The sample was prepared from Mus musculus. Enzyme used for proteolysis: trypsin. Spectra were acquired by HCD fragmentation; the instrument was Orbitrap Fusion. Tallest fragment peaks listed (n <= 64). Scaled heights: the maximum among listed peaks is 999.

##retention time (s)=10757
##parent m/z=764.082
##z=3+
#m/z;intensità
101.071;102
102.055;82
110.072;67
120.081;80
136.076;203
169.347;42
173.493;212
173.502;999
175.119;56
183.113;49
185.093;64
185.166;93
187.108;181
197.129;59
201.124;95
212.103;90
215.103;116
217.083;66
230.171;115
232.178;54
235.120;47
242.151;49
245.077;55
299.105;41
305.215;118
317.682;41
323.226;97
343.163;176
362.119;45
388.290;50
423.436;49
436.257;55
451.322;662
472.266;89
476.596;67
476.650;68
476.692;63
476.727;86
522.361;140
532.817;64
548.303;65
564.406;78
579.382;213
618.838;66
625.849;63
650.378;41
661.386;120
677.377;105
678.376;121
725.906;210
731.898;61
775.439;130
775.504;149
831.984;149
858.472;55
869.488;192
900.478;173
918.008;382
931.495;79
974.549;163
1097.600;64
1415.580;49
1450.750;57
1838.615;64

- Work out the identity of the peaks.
  101.071 is imm(Q) | 102.055 is imm(E) | 187.108 is a2 | 215.103 is b2 | 305.215 is tag ion | 343.163 is b3 | 451.322 is y1 | 532.817 is y6(2+) | 625.849 is y8(2+) | 725.906 is y10(2+) | 775.439 is y11(2+) | 831.984 is y12(2+) | 918.008 is y14(2+) | 974.549 is y15(2+)

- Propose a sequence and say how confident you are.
  DVQIGDIVTVGEC(+57.02)RPLSK(+304.21) (98%)

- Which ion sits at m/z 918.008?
  Ion y14(2+) is the peak at m/z 918.008: the last 14 residues (GDIVTVGECRPLSK), charge 2+.

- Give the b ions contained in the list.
  b2 and b3.